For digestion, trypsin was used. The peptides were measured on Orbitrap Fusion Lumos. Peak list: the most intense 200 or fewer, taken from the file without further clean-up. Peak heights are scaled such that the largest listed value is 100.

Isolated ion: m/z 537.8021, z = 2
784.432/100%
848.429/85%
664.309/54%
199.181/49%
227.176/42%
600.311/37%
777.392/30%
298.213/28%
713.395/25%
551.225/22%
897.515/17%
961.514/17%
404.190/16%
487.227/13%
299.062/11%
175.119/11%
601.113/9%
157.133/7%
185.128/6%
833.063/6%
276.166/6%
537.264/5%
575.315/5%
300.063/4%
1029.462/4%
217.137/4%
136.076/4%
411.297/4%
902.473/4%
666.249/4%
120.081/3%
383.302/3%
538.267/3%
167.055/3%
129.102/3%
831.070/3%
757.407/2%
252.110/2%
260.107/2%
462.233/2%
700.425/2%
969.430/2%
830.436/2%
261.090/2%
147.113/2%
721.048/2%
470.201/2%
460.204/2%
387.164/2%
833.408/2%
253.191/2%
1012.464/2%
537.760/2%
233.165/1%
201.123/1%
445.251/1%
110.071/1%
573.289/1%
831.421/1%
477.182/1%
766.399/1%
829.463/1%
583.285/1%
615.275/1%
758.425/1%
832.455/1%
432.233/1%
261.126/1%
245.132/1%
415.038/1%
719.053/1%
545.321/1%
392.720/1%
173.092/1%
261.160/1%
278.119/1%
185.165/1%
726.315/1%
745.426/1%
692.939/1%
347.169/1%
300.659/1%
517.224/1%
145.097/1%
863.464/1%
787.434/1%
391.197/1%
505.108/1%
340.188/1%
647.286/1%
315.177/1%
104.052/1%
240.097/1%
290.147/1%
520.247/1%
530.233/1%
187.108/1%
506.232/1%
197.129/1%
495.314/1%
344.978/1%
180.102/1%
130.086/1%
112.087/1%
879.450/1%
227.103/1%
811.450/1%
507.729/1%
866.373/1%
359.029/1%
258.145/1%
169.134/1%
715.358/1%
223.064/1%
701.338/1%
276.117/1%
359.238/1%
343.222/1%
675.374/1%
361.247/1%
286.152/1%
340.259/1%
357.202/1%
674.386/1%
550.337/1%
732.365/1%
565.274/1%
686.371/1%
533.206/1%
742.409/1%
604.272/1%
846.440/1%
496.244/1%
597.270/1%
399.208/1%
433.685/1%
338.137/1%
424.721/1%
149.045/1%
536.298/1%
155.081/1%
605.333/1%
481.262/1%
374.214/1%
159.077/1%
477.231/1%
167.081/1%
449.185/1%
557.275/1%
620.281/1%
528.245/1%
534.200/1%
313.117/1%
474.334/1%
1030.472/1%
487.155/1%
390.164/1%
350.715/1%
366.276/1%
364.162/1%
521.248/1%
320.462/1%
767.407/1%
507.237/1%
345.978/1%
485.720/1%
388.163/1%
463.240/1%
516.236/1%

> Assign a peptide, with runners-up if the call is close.
  ILAILM[+15.9949]GGDR (confident, 99%)

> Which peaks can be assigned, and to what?
immonium M 104.052; immonium R-NH3 112.087; LA-CO internal 157.133; y1 175.119; LA internal 185.128; a2 199.181; b2 227.176; LM[+15.9949] internal 261.126; y5^2+ 276.117; y2 290.147; b3 298.213; y3 347.169; ILM[+15.9949] internal 374.214; a4 383.302; y4-NH3 387.164; y8-CH4SO^2+ 392.720; y4 404.190; b4 411.297; y8^2+ 424.721; AILM[+15.9949] internal 445.251; y9^2+ 481.262; y5-CH4SO 487.227; y5-NH3 534.200; y5 551.225; y6-CH4SO 600.311; y6-NH3 647.286; y6 664.309; y7-CH4SO 713.395; y7 777.392; y8-CH4SO 784.432; y8 848.429; y9-CH4SO 897.515; y9 961.514

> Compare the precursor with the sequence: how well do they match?
Theoretical m/z 537.8024; mass error -0.6 ppm.

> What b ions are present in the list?
b2, b3 and b4.

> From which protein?
Growth hormone-inducible transmembrane protein (g.29013, A0A1B6GXD6, Cuerna arida), residues 160 to 169.

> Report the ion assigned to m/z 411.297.
The peak at m/z 411.297 belongs to b4, i.e. the first 4 residues (ILAI), charge 1+.